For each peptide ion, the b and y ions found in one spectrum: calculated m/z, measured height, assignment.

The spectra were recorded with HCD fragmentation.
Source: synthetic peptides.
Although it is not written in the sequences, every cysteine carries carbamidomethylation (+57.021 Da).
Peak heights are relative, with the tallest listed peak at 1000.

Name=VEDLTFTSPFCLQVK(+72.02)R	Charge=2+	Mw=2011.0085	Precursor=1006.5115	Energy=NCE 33
       mz        RA annotation
  175.119       329        y1
  229.118       408        b2
  344.145      1000        b3
  375.235       219        y2
  457.229        64        b4
  474.303       131        y3
  558.277       129        b5
  602.362       233        y4
  705.345        33        b6
  715.446       172        y5
$$$$

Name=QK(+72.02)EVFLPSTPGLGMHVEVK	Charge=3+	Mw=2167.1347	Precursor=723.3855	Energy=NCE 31
       mz        RA annotation
  147.113       406        y1
  246.181       333        y2
  329.182       713        b2
  375.224       270        y3
  456.752       139     y8 2+
  457.753        23     b7 2+
  474.292       186        y4
  501.269        69     b8 2+
  533.789       883    y10 2+
  557.293       453        b4
  584.313        14    y11 2+
  600.319       138    b10 2+
  611.351       300        y5
  676.356       561    y13 2+
  704.361       442        b5
  779.403        21    b14 2+
  799.413      1000        y7
  806.432        97    y15 2+
  817.445       988        b6
  912.497        28        y8
  969.519       109        y9
 1066.571       697       y10
 1254.651       221       y12
 1351.704       105       y13
$$$$

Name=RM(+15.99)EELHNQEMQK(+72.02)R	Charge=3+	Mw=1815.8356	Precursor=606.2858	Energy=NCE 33
       mz        RA annotation
  175.119       214        y1
  281.618        15     b4 2+
  375.235       125        y2
  406.690       393     b6 2+
  433.186        64        b3
  446.221        16     y6 2+
  463.711       382     b7 2+
  503.243        46     y7 2+
  503.294       271        y3
  527.740       224     b8 2+
  562.229       388        b4
  571.772       273     y8 2+
  592.262       213     b9 2+
  628.314       160     y9 2+
  634.334       596        y4
  657.782        36    b10 2+
  675.313       775        b5
  692.836        14    y10 2+
  721.811        39    b11 2+
  757.357        12    y11 2+
  763.377       718        y5
  812.372       231        b6
  821.869        23    b12 2+
  830.875        34    y12 2+
  891.435       654        y6
  926.415        28        b7
 1005.478      1000        y7
 1054.474        14        b8
 1142.537        84        y8
 1255.621        16        y9
$$$$

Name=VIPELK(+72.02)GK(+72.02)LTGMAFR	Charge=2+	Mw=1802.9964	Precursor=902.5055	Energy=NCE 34
       mz        RA annotation
  175.119       496        y1
  213.160        89        b2
  310.213       140        b3
  322.187       236        y2
  393.224       252        y3
  581.286       403        y5
  682.334      1000        y6
  795.418       972        y7
  796.429       409    y13 2+
  995.534       259        y8
 1052.556       727        y9
$$$$

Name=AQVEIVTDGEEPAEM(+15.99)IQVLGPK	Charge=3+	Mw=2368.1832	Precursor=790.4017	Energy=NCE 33
       mz        RA annotation
  147.113        47        y1
  200.103       934        b2
  244.166       185        y2
  299.171       331        b3
  301.187       768        y3
  414.271       380        y4
  428.214       440        b4
  451.262        37     y8 2+
  513.340       234        y5
  541.298       380        b5
  599.829      1000    y11 2+
  640.366       205        b6
  641.398       400        y6
  741.414        60        b7
  754.482       407        y7
  856.441        43        b8
  901.518       322        y8
  913.463        67        b9
 1030.560       310        y9
 1042.505        76       b10
 1101.597       235       y10
 1171.548        68       b11
 1198.650       832       y11
 1327.693        71       y12
 1513.757        46       y14
 1729.831        36       y16
$$$$

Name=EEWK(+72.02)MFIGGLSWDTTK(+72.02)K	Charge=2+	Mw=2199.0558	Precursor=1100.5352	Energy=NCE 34
       mz        RA annotation
  147.113        92        y1
  259.092       258        b2
  347.229       536        y2
  445.172       157        b3
  448.277       305        y3
  549.324       560        y4
  645.288       322        b4
  664.351       390        y5
  776.328       101        b5
  850.430       211        y6
  923.397        59        b6
  937.463       423        y7
 1036.481        24        b7
 1050.547        96        y8
 1107.568       287        y9
 1164.589      1000       y10
 1277.674       387       y11
 1424.742       345       y12
 1555.782       233       y13
 1755.899        55       y14
$$$$